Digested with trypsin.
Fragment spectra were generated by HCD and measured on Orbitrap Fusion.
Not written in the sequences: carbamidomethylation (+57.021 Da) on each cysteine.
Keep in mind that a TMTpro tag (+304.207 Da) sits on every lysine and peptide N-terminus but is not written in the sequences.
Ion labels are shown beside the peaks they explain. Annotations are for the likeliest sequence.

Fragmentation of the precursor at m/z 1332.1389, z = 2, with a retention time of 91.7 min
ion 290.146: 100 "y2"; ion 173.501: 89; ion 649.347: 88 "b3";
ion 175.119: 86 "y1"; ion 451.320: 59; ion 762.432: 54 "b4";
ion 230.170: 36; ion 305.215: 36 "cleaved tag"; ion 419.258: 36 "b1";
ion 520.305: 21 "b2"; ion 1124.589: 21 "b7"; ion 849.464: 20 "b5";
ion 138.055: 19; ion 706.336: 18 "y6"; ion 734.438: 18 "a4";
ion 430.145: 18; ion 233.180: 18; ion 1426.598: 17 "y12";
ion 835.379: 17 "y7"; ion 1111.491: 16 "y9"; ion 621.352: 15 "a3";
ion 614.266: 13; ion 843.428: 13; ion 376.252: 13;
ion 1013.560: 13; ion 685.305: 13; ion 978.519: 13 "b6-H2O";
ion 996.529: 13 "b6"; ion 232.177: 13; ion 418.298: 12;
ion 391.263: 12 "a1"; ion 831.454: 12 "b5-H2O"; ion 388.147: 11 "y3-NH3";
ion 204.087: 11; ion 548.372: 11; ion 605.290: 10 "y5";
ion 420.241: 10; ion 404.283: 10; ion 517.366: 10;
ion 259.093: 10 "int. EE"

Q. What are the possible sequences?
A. NTEISFQLGEEFEETSIDDR
Assignment confidence: very high

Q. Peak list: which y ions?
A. y1, y2, y5, y6, y7, y9 and y12.

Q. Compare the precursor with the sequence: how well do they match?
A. The calculated m/z is 1332.1358, so the error is +2.3 ppm.

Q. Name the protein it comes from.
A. Fatty acid-binding protein, brain (Fabp7, P55051), residues 60 to 79.